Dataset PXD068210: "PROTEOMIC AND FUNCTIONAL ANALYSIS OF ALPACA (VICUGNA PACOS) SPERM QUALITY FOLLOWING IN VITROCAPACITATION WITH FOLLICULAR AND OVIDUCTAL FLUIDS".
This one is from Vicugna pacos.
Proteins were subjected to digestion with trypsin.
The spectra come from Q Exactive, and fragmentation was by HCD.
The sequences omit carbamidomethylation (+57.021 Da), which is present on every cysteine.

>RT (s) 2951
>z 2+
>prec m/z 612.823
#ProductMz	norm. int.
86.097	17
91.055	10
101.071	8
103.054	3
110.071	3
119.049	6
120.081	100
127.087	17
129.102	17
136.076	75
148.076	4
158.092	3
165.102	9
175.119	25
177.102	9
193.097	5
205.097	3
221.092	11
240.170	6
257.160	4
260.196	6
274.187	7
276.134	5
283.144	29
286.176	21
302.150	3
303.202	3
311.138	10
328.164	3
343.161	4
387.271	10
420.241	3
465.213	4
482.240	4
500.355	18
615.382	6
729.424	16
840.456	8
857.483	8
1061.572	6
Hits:
1. YGFQNDILVR: 99%
Mods: none
Theoretical neutral mass: 1223.6299 Da
Share of listed intensity explained: 69%
Cleavages seen: 9 of 9
Assignments: 86.097 -> imm(L/I), 101.071 -> imm(Q), 120.081 -> imm(F), 136.076 -> imm(Y), 158.092 -> y1-17, 175.119 -> y1, 177.102 -> int. GF-28, 193.097 -> a2, 205.097 -> int. GF, 221.092 -> b2, 257.160 -> y2-17, 274.187 -> y2, 276.134 -> int. FQ, 343.161 -> int. NDI, 387.271 -> y3, 420.241 -> y7-18(2+), 500.355 -> y4, 615.382 -> y5, 729.424 -> y6, 840.456 -> y7-17, 857.483 -> y7, 1061.572 -> y9